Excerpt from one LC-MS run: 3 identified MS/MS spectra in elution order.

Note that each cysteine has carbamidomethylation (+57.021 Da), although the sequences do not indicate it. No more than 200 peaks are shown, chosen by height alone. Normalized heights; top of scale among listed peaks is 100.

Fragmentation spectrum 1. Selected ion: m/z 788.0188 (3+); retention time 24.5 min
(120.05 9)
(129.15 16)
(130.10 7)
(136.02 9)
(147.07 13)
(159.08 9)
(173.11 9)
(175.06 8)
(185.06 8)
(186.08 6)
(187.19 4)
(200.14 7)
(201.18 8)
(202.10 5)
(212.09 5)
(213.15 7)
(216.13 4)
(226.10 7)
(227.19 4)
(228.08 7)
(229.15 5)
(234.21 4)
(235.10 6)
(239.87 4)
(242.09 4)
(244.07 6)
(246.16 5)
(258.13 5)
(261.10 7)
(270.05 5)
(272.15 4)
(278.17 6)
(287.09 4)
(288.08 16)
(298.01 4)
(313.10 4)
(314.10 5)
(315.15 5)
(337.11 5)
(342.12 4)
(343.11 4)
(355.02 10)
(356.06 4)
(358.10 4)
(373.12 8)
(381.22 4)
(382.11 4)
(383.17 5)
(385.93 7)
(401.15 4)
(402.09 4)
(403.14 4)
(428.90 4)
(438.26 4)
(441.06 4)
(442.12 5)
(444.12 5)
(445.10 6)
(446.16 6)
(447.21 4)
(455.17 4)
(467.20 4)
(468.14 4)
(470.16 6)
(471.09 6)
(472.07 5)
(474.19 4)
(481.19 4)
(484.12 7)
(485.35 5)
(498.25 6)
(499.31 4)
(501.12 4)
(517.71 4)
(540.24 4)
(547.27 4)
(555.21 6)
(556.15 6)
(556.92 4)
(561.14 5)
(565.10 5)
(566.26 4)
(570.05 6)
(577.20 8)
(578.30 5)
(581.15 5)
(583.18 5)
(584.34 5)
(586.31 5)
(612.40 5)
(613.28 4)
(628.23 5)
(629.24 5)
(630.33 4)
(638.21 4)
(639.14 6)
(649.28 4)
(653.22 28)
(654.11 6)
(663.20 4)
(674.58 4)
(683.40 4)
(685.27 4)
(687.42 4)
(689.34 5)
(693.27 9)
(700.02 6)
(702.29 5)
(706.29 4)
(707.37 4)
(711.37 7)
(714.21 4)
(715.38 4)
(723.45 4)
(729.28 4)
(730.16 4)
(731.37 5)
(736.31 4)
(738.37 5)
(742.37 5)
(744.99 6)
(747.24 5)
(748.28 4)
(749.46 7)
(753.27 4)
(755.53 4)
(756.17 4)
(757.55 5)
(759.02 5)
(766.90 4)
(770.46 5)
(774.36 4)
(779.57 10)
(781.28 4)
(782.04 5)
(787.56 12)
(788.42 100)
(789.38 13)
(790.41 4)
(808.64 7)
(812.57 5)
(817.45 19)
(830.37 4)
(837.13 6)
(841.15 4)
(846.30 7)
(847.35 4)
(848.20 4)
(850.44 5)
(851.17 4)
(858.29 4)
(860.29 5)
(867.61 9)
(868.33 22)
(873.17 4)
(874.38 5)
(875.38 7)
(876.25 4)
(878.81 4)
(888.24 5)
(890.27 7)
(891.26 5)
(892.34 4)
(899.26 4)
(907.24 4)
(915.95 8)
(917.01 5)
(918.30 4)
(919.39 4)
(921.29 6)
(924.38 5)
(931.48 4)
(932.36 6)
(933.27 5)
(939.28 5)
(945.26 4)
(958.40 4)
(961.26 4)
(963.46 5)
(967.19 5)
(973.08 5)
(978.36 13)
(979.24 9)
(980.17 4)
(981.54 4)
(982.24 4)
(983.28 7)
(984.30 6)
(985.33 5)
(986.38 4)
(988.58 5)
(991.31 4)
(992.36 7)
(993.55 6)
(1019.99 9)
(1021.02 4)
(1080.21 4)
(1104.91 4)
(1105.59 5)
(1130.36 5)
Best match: GDDINLTGSSNSAFGHSFGGYMK
Confidence in the match: firm
Mods: none; Explained intensity: 13%; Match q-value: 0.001; Neutral mass: 2361.035 Da
Labelled peaks: 120.05: imm F | 129.15: y1-H2O | 136.02: imm Y | 147.07: y1 | 173.11: b2 | 278.17: y2 | 288.08: b3 | 401.15: b4 | 498.25: y4 | 555.21: y5 | 628.23: b6 | 693.27: y13-NH3^2 or y13-H2O^2 | 702.29: y6 | 729.28: b7 | 817.45: y16^2 | 868.33: y17^2

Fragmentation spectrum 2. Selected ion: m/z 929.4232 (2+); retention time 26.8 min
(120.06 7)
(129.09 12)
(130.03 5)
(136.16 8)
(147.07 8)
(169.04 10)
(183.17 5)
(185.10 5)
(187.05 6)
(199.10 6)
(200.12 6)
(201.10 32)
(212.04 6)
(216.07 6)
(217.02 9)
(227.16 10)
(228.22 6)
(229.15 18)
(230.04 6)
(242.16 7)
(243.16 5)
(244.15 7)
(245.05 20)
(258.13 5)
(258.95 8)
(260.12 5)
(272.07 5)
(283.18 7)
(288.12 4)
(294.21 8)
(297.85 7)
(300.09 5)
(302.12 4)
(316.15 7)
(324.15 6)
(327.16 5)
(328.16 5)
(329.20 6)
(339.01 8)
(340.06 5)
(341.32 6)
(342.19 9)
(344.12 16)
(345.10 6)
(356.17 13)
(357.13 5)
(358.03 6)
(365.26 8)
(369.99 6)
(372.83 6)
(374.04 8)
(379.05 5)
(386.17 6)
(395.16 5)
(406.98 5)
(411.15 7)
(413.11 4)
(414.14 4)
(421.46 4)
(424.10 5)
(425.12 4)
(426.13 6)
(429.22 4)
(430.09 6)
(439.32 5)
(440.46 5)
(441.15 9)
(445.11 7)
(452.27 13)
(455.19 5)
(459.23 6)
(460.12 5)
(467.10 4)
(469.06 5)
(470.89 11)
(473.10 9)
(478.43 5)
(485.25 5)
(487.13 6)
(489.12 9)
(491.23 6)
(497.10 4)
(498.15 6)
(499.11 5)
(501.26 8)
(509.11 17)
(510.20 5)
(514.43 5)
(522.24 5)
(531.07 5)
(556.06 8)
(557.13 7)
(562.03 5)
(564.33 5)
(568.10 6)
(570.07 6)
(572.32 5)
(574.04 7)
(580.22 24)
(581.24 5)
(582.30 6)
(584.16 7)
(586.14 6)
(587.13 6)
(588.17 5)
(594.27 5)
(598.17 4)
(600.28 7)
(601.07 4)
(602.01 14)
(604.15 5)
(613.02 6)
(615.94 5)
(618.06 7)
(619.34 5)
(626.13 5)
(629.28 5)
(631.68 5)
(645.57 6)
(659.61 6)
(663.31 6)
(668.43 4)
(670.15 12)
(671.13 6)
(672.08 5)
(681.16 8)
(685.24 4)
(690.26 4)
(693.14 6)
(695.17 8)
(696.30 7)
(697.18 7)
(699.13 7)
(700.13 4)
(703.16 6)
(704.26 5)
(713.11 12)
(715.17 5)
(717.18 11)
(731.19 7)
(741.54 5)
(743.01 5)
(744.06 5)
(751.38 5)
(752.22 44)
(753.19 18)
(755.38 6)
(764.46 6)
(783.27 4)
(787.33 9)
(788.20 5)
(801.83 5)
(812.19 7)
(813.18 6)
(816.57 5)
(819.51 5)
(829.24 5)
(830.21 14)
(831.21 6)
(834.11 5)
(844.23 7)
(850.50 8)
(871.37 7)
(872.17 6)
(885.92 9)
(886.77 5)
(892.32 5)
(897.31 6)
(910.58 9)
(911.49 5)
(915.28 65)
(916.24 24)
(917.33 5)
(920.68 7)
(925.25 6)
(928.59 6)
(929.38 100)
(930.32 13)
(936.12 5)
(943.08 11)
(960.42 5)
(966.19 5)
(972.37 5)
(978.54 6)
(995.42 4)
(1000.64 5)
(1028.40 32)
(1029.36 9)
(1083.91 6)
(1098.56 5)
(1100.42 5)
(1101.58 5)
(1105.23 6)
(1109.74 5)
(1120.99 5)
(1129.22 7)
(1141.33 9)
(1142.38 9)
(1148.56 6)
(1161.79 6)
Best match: VEDEEDLLYGDAGSAFK
Confidence in the match: firm
Mods: none; Explained intensity: 24%; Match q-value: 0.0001; Neutral mass: 1856.832 Da
Labelled peaks: 120.06: imm F | 147.07: y1 | 201.10: a2 | 344.12: b3 | 445.11: a4 | 473.10: b4 | 509.11: y5 | 510.20: y5+i | 580.22: y6 | 581.24: y6+i | 584.16: b5-H2O | 695.17: y7 | 699.13: b6-H2O | 717.18: b6 | 752.22: y8 | 753.19: y8+i | 812.19: b7-H2O | 830.21: b7 | 831.21: b7+i | 897.31: y9-H2O | 915.28: y9 | 916.24: y9+i | 1028.40: y10 | 1029.36: y10+i

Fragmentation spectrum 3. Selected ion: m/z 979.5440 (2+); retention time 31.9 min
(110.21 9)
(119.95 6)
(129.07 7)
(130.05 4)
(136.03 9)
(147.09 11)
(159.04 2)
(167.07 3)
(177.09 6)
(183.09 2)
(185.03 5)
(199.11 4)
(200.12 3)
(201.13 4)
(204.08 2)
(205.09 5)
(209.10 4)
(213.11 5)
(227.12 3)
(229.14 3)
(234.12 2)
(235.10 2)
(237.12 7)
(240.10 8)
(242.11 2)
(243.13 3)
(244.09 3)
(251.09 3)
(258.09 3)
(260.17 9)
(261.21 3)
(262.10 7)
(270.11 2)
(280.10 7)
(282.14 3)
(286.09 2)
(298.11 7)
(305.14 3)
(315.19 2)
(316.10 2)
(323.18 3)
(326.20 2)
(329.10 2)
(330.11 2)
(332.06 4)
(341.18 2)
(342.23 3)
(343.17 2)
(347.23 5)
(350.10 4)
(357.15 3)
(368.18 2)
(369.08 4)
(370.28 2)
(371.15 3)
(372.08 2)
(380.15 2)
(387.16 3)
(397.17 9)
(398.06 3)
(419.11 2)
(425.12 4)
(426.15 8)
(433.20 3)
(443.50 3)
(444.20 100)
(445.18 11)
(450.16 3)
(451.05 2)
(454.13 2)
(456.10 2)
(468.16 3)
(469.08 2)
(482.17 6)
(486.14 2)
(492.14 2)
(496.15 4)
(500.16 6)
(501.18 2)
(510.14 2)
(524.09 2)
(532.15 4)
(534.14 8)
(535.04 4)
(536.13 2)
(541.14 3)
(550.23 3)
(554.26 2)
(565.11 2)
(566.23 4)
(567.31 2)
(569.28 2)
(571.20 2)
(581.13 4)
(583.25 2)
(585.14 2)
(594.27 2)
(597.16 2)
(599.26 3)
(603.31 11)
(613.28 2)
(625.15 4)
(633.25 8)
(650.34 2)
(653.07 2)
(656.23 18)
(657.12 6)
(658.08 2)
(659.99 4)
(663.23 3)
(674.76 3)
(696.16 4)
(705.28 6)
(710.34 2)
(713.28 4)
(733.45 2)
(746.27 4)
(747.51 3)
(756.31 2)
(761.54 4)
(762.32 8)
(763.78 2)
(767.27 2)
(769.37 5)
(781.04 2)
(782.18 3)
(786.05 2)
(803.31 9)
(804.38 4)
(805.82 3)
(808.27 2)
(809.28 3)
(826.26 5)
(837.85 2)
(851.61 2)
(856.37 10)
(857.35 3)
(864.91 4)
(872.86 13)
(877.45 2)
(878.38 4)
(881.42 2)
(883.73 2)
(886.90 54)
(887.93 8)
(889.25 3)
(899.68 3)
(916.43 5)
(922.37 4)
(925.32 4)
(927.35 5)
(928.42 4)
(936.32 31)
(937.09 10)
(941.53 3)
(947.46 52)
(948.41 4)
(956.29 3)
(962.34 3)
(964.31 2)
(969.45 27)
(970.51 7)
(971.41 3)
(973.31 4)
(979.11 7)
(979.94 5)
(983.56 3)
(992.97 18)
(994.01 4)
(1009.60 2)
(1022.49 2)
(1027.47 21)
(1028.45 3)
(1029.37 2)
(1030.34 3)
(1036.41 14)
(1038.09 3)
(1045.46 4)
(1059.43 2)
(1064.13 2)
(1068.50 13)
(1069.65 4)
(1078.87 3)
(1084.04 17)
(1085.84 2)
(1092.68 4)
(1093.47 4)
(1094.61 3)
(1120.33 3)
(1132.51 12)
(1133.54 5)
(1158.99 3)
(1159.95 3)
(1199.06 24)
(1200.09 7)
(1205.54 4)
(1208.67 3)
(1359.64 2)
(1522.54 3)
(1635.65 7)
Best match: GTVIEVNISELGLVTQTGK
Confidence in the match: good
Mods: none; Explained intensity: 14%; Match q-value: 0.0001; Neutral mass: 1957.073 Da
Labelled peaks: 147.09: y1 | 159.04: b2 | 204.08: y2 | 240.10: b3-H2O | 258.09: b3 | 305.14: y3 | 371.15: b4 | 433.20: y4 | 482.17: b5-H2O | 500.16: b5 | 501.18: b5+i | 534.14: y5 | 535.04: y5+i | 571.20: a6 | 581.13: b6-H2O | 599.26: b6 | 633.25: y6 | 696.16: b7-NH3 | 713.28: b7 | 746.27: y7 | 803.31: y8 | 804.38: y8+i | 808.27: b8-H2O | 809.28: b8-NH3 | 916.43: y9 | 1027.47: y10-H2O | 1045.46: y10 | 1132.51: y11 | 1133.54: y11+i | 1359.64: y13

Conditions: The study covers Drosophila melanogaster and Homo sapiens. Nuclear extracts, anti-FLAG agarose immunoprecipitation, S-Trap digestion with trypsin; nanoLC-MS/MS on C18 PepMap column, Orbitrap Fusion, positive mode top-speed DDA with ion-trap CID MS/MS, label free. Conditions of this sample: strain: S2. Digestion of the proteins employed trypsin. The experiment used Orbitrap Fusion as its mass spectrometer. Expect fragment mass errors of up to 0.5 m/z.